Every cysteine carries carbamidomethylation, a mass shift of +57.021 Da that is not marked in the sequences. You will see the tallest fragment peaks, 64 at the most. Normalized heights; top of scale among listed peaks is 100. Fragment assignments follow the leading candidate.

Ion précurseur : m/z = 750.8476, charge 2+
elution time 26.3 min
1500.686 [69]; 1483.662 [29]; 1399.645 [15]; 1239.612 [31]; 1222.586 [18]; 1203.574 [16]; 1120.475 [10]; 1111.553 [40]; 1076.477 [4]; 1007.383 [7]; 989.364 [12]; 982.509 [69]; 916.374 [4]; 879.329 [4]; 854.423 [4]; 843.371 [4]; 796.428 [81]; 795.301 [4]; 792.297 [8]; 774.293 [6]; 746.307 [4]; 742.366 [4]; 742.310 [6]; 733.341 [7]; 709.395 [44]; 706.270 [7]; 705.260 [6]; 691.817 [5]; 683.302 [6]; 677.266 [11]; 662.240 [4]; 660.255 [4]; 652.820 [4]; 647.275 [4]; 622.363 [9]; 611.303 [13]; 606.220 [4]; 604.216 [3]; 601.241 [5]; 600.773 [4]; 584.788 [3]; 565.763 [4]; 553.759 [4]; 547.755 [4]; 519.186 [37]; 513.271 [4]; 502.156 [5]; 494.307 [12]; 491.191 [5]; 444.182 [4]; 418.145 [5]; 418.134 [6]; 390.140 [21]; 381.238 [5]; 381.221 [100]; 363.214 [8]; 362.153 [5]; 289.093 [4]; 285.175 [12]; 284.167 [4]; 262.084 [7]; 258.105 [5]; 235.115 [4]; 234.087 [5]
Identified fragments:
| m/z | ion |
|---|---|
| 381.22 | y3 |
| 796.43 | y7 |
| 1500.69 | precursor |
| 982.51 | y8 |
| 709.40 | y6 |
| 1111.55 | y9 |
| 519.19 | b4 |
| 1239.61 | y10 |
| 390.14 | b3 |
| 1222.59 | y10-NH3 |
| 1399.65 | y11 |
| 611.30 | y10-H2O^2+ |
| 494.31 | y4 |
| 989.36 | b8-H2O |
| 677.27 | a5 |
| 1120.48 | b9 |
| 622.36 | y5 |
| 363.21 | y3-H2O |
| 792.30 | b6 |
| 262.08 | b2 |
| 1007.38 | b8 |
| 774.29 | b6-H2O |
| 705.26 | b5 |
| 418.13 | internal-CQE |
| 691.82 | y11-NH3^2+ |
| 491.19 | a4 |
| 234.09 | a2 |
| 362.15 | a3 |
| 502.16 | b4-NH3 |
| 284.17 | y2 |
| 289.09 | internal-CQ |
| 879.33 | b7 |
| 604.22 | internal-CQEW |
Proposed peptides:
1) TCQEWSSQIPHK [near certain]
Calculated mass: 1499.6827 Da
Bond coverage: 10 of 11
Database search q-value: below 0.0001
Measured neutral mass: 1499.681 Da

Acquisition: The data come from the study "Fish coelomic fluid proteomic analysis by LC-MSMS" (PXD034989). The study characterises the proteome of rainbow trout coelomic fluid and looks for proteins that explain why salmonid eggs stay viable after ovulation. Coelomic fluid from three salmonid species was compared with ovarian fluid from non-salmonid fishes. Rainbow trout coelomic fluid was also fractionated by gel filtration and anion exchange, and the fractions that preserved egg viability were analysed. Peptides were generated by digestion with trypsin. The instrument in this experiment was timsTOF Pro.